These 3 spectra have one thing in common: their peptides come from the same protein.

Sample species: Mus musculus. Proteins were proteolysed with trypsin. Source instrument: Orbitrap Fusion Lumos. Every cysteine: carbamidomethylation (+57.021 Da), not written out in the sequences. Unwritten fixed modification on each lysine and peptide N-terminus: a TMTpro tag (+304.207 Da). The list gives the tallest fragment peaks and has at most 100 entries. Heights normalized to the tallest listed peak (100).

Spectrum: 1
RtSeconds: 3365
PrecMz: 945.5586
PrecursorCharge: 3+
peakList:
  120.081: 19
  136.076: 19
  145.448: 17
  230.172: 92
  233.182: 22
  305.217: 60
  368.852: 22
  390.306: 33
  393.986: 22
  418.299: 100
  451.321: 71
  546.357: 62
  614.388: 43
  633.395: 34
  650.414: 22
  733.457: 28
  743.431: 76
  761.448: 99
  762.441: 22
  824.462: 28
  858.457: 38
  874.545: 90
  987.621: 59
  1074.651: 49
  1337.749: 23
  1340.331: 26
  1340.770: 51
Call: LQSQLLSIEKEVDEYK
Probability correct: 0.90
Fragment annotation: 136.076 = Imm-Y, 305.217 = tag ion, 390.306 = a1, 418.299 = b1, 451.321 = y1, 546.357 = b2, 614.388 = y2, 633.395 = b3, 733.457 = a4, 743.431 = y3, 761.448 = b4, 824.462 = y8^2, 858.457 = y4, 874.545 = b5, 987.621 = b6, 1074.651 = b7

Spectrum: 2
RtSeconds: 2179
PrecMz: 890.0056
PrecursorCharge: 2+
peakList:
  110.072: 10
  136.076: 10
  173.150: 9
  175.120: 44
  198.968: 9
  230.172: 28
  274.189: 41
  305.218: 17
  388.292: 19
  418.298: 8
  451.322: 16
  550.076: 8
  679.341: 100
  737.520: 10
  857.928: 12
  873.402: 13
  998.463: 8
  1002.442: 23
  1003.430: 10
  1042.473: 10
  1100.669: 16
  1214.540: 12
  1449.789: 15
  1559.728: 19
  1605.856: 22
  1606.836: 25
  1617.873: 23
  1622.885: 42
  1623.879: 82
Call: KFTDFEEVR
Probability correct: 0.95
Fragment annotation: 175.120 = y1, 274.189 = y2, 305.218 = tag ion, 679.341 = y5, 737.520 = b1, 1042.473 = y8, 1100.669 = b4

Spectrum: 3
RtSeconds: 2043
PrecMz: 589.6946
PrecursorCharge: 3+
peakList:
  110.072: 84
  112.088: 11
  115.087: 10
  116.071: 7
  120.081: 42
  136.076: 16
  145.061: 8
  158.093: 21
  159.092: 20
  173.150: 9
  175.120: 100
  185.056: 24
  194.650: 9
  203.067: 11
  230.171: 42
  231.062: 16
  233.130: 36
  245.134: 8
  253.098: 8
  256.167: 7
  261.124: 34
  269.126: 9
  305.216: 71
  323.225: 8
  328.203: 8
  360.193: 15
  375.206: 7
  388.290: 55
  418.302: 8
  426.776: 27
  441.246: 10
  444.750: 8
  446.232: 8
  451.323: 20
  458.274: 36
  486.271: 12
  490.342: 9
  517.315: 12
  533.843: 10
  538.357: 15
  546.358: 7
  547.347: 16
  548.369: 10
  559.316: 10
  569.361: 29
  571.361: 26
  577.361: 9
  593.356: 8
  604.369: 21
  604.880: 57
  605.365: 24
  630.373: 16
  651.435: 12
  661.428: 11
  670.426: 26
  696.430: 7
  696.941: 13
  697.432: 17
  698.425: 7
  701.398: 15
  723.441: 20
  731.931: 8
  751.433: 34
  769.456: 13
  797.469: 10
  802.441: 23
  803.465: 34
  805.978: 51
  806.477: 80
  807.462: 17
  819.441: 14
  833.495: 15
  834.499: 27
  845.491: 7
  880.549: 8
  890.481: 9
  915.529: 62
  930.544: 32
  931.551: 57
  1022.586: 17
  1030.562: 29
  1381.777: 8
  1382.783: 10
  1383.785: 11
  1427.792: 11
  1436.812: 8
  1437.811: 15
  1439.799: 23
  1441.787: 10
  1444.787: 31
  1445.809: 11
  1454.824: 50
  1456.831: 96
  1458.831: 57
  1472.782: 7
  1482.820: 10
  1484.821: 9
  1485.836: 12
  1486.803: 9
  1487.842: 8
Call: KDITAALAAER
Probability correct: 0.99
Fragment annotation: 112.088 = Imm-R-NH3, 158.093 = y1-NH3, 175.120 = y1, 256.167 = internal AAL, 305.216 = tag ion, 426.776 = b2^2, 446.232 = y4, 458.274 = y9^2, 533.843 = b4^2, 559.316 = y5, 569.361 = b5^2, 604.880 = b6^2, 661.428 = b7^2, 696.941 = b8^2, 701.398 = y7, 802.441 = y8, 915.529 = y9, 1030.562 = y10

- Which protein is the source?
  Dynamin-1 (Dnm1, P39053).

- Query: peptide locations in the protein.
  KFTDFEEVR (90-98), KDITAALAAER (246-256), LQSQLLSIEKEVDEYK (300-315).

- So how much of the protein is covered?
  Covered: 36 of 867 residues = 4%.